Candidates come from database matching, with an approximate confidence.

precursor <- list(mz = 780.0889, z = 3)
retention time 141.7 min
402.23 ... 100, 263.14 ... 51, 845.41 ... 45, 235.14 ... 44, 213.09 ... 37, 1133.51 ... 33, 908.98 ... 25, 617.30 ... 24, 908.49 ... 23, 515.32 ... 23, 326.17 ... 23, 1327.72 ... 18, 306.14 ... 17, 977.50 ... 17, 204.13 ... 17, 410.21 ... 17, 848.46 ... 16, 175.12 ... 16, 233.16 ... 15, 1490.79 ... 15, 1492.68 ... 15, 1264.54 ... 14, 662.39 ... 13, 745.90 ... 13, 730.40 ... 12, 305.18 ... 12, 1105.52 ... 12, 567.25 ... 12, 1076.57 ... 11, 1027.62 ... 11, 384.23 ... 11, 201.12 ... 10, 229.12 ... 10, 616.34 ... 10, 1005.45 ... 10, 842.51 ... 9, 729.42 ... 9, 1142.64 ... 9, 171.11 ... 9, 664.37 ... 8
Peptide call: VYFLPDIYGQDK(cam)LLEQALR (confidence 90%)
Mods: carbamidomethylation on K12; Chemical formula: C109H168N26O31; Calculated monoisotopic mass: 2337.2369 Da; Mass error: +3.4 ppm; Intensity explained: 37%; Cleavages seen: 11 of 18; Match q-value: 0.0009; Source protein: L,D-TPase catalytic domain-containing protein (Rmet_3815, Q1LGP1); Residues: 504-522; Neutral mass: 2337.245 Da; Order not fixed by the main ion series: V1-Y2, P5-I7, G9-Q10, E15-L18
Fragment ions: y1 at 175.12, a2 at 235.14, b2 at 263.14, int. LPD at 326.17, b3 at 410.21, y5 at 616.34, y11^2+ at 664.37, y6 at 729.42, y12^2+ at 745.90, y7 at 842.51, b7 at 848.46, y15^2+ at 908.49, y8 at 1027.62, y9 at 1142.64, y11 at 1327.72, y12 at 1490.79

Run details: Material from Cupriavidus metallidurans CH34 was analysed. Recorded for this sample: medium: Tris-buffered mineral salt medium with sodium gluconate. Protease: trypsin. Recorded with HCD fragmentation (instrument: Orbitrap Exploris 480).